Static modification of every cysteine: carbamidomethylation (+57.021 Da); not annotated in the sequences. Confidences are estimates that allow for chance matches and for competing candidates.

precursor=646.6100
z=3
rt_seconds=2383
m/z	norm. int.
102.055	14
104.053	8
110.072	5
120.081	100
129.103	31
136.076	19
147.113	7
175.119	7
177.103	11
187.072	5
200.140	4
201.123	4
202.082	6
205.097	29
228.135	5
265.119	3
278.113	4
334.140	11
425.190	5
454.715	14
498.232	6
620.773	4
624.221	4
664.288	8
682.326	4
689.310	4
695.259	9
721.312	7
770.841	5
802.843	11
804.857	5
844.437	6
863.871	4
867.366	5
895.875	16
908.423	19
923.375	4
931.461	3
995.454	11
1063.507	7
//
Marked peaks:
ion	m/z
immonium E	102.055
immonium M	104.053
immonium F	120.081
y(1)-H2O	129.103
immonium Y	136.076
y(1)	147.113
a(2)	177.103
internal-GE	187.072
internal-NS	202.082
b(2)	205.097
internal-YN	278.113
b(3)	334.140
y(3)	425.190
y(7)(2+)	454.715
y(8)(2+)	498.232
y(10)(2+)	620.773
y(11)(2+)	664.288
y(5)	682.326
y(12)-CH4SO(2+)	689.310
y(12)(2+)	721.312
y(13)-CH4SO(2+)	770.841
y(13)(2+)	802.843
y(15)-CH4SO(2+)	863.871
y(14)(2+)	867.366
y(15)(2+)	895.875
y(7)	908.423
y(8)-CH4SO	931.461
y(8)	995.454
Candidate: FGEYNSNMSPEEKMM[Oxidation]K
Confidence in the match: 0.50
Other candidates: FGEYNSNMSPEEKM[Oxidation]MK (confidence 0.45)
Localization is not certain.
Species: Homo sapiens

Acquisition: The analysed material came from Homo sapiens. Sample conditions: strain: K562; material: nuclear fraction; extract: total protein; method: nanoLC-MS/MS Q Exactive Plus, data-dependent. Proteins were cut into peptides with trypsin. The data were collected using HCD fragmentation.